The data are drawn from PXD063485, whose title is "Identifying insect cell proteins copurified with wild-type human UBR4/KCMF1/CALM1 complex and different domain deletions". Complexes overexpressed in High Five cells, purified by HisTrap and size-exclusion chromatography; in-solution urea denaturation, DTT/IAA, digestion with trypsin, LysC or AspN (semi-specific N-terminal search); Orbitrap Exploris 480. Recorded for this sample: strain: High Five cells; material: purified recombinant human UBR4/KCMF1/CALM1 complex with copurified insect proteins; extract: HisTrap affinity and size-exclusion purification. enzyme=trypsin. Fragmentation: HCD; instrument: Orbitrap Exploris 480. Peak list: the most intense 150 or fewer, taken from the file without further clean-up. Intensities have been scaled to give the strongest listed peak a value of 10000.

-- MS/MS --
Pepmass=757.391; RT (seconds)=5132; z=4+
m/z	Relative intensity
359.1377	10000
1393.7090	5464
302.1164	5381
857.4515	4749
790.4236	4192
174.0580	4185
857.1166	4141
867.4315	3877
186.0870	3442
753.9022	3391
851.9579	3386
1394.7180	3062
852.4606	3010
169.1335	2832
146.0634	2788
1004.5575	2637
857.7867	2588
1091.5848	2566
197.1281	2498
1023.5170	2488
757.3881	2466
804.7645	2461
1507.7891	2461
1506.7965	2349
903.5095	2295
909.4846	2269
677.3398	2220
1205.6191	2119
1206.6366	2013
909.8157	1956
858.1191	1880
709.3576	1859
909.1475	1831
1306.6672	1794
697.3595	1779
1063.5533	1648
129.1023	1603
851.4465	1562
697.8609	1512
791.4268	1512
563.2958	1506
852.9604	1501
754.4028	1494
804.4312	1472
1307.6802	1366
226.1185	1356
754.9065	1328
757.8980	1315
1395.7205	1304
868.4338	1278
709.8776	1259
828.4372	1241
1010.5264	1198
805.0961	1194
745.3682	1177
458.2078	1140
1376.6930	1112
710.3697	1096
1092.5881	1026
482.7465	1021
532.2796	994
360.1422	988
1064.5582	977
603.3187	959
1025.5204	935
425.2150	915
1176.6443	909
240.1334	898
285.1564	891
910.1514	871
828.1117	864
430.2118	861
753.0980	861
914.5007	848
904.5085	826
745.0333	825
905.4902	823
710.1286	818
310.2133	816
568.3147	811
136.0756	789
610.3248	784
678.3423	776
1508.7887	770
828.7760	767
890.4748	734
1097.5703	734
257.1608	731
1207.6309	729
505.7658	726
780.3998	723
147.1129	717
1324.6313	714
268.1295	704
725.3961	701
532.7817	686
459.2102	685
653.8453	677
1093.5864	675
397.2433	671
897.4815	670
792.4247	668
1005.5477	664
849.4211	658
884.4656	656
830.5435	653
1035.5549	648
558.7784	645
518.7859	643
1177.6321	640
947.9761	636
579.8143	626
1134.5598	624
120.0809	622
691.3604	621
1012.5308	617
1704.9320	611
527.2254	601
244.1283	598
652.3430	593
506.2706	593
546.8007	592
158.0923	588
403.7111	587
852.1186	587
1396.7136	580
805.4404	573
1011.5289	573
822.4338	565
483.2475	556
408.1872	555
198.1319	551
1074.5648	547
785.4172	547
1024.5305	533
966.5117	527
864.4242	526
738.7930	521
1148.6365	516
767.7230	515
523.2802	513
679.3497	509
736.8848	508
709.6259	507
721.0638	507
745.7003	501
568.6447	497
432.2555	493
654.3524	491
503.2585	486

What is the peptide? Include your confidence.
1. (+42.01)-MQGVSAPREPTQPVISTNSTILNMREK (confidence 99%)

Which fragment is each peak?
147.1129 -> y1, 432.2555 -> y3, 563.2958 -> y4, 677.3398 -> y5, 790.4236 -> y6, 903.5095 -> y7, 1004.5575 -> y8, 1091.5848 -> y9, 1205.6191 -> y10, 603.3187 -> y10²⁺, 1306.6672 -> y11, 653.8453 -> y11²⁺, 1393.7090 -> y12, 697.3595 -> y12²⁺, 1506.7965 -> y13, 753.9022 -> y13²⁺, 851.9579 -> y15²⁺, 568.3147 -> y15³⁺, 966.5117 -> y17²⁺, 804.4312 -> y21³⁺, 828.1117 -> y22³⁺, 857.1166 -> y23³⁺, 909.1475 -> y25³⁺, 174.0580 -> b1, 302.1164 -> b2, 359.1377 -> b3, 458.2078 -> b4, 1324.6313 -> b12, 129.1023 -> y1-H2O, 1074.5648 -> y9-NH3, 1376.6930 -> y12-NH3, 527.2254 -> b5-H2O, 146.0634 -> a1, 430.2118 -> a4, 757.3881 -> prec⁴⁺, 158.0923 -> int. QG-CO, 169.1335 -> int. PV-CO, 186.0870 -> int. QG, 197.1281 -> int. PV, 226.1185 -> int. QP, 244.1283 -> int. GVS, 285.1564 -> int. QGV, 310.2133 -> int. PVI, 397.2433 -> int. PVIS, 709.3576 -> int. PREPTQ, 198.1319 -> int. PV 13C, 360.1422 -> b3 13C, 459.2102 -> b4 13C, 568.6447 -> y15³⁺ 13C, 654.3524 -> y11²⁺ 13C, 678.3423 -> y5 13C, 679.3497 -> y5 13C2, 697.8609 -> y12²⁺ 13C, 754.4028 -> y13²⁺ 13C, 754.9065 -> y13²⁺ 13C2, 791.4268 -> y6 13C, 792.4247 -> y6 13C2, 804.7645 -> y21³⁺ 13C, 805.0961 -> y21³⁺ 13C2, 852.4606 -> y15²⁺ 13C, 852.9604 -> y15²⁺ 13C2, 857.4515 -> y23³⁺ 13C, 857.7867 -> y23³⁺ 13C2, 858.1191 -> y23³⁺ 13C3, 904.5085 -> y7 13C, 909.4846 -> y25³⁺ 13C, 909.8157 -> y25³⁺ 13C2, 910.1514 -> y25³⁺ 13C3, 1092.5881 -> y9 13C, 1093.5864 -> y9 13C2, 1307.6802 -> y11 13C, 1394.7180 -> y12 13C, 1395.7205 -> y12 13C2, 1396.7136 -> y12 13C3, 1507.7891 -> y13 13C, 1508.7887 -> y13 13C2

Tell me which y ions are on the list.
y1, y3, y4, y5, y6, y7, y8, y9, y10, y11, y12, y13, y15, y17, y21, y22, y23 and y25.